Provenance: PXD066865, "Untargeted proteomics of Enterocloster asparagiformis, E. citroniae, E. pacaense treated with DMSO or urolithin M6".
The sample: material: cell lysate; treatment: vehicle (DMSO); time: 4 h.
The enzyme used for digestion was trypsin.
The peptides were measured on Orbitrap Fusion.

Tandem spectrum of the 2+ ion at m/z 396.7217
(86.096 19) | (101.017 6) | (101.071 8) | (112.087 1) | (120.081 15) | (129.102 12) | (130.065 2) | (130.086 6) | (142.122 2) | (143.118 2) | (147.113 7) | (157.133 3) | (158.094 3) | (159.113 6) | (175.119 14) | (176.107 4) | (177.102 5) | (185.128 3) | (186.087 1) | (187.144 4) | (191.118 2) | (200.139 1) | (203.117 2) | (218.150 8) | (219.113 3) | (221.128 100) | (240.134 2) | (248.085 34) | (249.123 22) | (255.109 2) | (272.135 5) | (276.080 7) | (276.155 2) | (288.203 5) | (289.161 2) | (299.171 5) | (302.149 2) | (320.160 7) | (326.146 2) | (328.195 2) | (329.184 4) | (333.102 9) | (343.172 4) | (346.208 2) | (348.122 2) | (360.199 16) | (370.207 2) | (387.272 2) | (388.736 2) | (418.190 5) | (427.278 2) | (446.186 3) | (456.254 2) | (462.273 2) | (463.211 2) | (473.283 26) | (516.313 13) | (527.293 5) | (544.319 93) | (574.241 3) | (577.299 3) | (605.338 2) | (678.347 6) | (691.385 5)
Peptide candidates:
- TFALANR | 0.99
Mods: none | Molecular formula: C35H57N11O10 | Monoisotopic mass: 791.4290 Da | Precursor error: -0.2 ppm | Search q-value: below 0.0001 | Source protein: Dihydroorotate dehydrogenase (pyrD, C0D4A7) | Position in protein: 212-218 | Protein's organism: [Clostridium] asparagiforme
Explained peaks:
y1: 175.119
y2: 289.161
y3: 360.199
y4: 473.283
y5: 544.319
y6: 691.385
b2: 249.123
b3: 320.160
y1-NH3: 158.094
y2-NH3: 272.135
y3-NH3: 343.172
y4-NH3: 456.254
y5-NH3: 527.293
b3-H2O: 302.149
a2: 221.128
internal-AL-CO: 157.133
internal-AL: 185.128
internal-AN: 186.087
internal-FA-CO: 191.118
internal-FA: 219.113
internal-LAN: 299.171
internal-ALAN: 370.207
L/I immonium: 86.096
R-NH3 immonium: 112.087
F immonium: 120.081